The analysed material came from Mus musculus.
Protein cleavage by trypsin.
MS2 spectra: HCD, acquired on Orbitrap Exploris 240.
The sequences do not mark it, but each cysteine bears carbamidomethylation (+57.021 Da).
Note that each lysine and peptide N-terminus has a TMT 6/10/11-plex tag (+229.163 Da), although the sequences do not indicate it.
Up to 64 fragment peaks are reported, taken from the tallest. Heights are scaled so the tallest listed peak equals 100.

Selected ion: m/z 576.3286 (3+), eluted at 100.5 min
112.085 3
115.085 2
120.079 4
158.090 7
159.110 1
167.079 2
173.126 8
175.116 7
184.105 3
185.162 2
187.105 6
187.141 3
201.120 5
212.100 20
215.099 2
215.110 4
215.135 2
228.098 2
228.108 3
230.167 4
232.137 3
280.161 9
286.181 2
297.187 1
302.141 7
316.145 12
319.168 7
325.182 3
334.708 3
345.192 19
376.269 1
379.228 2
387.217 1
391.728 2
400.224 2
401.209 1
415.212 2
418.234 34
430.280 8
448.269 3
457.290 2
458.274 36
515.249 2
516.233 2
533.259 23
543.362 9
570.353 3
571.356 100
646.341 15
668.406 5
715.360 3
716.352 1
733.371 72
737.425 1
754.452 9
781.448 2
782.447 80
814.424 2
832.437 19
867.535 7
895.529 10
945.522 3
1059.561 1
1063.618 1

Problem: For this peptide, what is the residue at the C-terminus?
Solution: R = arginine.

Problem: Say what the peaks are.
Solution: 112.085 is immonium R-NH3, 158.090 is y1-NH3, 159.110 is int(VS-CO), 173.126 is int(SL-CO), 175.116 is y1, 184.105 is int(PN-CO), 187.105 is int(VS), 201.120 is int(SL), 212.100 is int(PN), 215.099 is int(DV), 215.110 is y2-NH3, 230.167 is whole tag, 232.137 is y2, 302.141 is y3-NH3, 316.145 is int(SLD), 319.168 is y3, 325.182 is int(LPN), 345.192 is b1, 400.224 is y4-H2O, 401.209 is y4-NH3, 415.212 is int(VSLD), 418.234 is y4, 430.280 is a2, 458.274 is b2, 515.249 is y5-H2O, 516.233 is y5-NH3, 533.259 is y5, 543.362 is a3, 571.356 is b3, 646.341 is y6, 668.406 is b4, 715.360 is y7-H2O, 716.352 is y7-NH3, 733.371 is y7, 754.452 is a5, 782.447 is b5, 814.424 is y8-H2O, 832.437 is y8, 867.535 is a6, 895.529 is b6, 945.522 is y9, 1059.561 is y10, 1063.618 is b8-H2O

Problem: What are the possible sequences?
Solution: DILPNLVSLDVSGR (very high, 99%)

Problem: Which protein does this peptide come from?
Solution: Protein zyg-11 homolog B (Zyg11b, Q3UFS0), residues 263 to 276.

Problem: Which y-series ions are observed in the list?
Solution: y1, y2, y3, y4, y5, y6, y7, y8, y9 and y10.

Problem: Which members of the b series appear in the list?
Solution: b1, b2, b3, b4, b5 and b6.